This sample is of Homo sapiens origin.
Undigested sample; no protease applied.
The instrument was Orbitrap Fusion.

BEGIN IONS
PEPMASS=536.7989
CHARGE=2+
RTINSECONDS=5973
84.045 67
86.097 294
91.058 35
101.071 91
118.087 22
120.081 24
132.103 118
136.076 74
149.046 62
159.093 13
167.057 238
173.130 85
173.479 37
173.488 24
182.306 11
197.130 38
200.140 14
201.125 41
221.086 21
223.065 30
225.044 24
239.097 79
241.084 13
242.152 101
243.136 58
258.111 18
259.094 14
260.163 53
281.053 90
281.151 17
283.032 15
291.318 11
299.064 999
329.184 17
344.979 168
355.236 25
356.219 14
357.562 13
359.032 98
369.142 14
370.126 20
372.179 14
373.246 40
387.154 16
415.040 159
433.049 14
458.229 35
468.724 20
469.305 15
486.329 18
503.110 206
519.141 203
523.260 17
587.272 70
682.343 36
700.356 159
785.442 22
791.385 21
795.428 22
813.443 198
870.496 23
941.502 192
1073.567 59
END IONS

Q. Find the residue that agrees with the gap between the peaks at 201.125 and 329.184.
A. The gap equals 128.059 and corresponds to glutamine (Q), which has a residue mass of 128.059.

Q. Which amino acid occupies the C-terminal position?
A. L/I (leucine or isoleucine).

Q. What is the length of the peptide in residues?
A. 9 residues long.

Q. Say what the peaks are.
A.
  132.10 y1
  260.16 y2
  373.25 y3
  486.33 y4
  201.13 b2
  329.18 b3
  458.23 b4
  587.27 b5
  700.36 b6
  813.44 b7
  941.50 b8
  242.15 y2-18
  243.14 y2-17
  355.24 y3-18
  356.22 y3-17
  469.31 y4-17
  682.34 b6-18
  795.43 b7-18
  173.13 a2
  785.44 a7
  369.14 int QEE-18
  372.18 int EEL
  387.15 int QEE
  84.05 E-18 immonium
  86.10 L/I immonium
  101.07 Q immonium

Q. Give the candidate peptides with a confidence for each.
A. SLQEELLQL, 99%

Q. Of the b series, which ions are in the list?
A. b2, b3, b4, b5, b6, b7 and b8.

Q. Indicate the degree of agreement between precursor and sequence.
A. Theoretical m/z 536.7979; mass error +1.9 ppm.